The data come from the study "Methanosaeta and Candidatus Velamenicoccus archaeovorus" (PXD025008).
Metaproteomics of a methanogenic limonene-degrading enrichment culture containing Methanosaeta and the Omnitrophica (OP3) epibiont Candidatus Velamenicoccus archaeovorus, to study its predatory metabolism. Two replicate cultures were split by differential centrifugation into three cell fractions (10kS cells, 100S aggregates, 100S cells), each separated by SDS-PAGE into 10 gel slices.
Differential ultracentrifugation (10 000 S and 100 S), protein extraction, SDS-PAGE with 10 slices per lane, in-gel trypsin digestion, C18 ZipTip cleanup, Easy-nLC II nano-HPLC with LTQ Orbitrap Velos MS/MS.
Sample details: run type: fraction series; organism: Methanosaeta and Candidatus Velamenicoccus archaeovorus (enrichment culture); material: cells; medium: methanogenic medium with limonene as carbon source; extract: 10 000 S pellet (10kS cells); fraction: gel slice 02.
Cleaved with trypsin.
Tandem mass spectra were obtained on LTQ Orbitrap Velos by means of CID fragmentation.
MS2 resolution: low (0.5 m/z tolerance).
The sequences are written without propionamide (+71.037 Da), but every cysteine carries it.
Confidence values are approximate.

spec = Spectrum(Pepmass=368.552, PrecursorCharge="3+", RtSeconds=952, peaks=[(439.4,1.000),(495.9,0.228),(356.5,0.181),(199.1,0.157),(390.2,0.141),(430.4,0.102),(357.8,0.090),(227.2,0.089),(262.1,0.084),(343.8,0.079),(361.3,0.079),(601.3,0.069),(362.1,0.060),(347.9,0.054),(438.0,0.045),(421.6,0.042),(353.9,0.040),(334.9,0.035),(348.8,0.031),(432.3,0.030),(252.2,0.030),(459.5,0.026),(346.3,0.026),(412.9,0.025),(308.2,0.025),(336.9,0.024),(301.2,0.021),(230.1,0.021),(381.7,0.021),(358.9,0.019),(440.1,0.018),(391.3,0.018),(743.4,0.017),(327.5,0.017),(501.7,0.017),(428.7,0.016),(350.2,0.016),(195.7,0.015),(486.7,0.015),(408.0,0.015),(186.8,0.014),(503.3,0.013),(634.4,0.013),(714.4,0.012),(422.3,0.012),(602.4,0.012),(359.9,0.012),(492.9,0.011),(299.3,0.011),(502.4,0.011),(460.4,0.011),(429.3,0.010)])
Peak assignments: 262.1 -> y2, 361.3 -> y3, 432.3 -> y4, 381.7 -> y7^2, 439.4 -> y8^2, 495.9 -> y9^2, 227.2 -> b2, 336.9 -> b6^2, 430.4 -> y8-H2O^2, 199.1 -> a2
Best hit: LIDKTTAVSR
Probability correct: 99%
Alternatives: none found
PTMs: none
Share of listed intensity explained: 57%
Cleavages seen: 6 of 9
Neutral mass: 1102.634 Da
Order taken from the database: K4-T6, S9-R10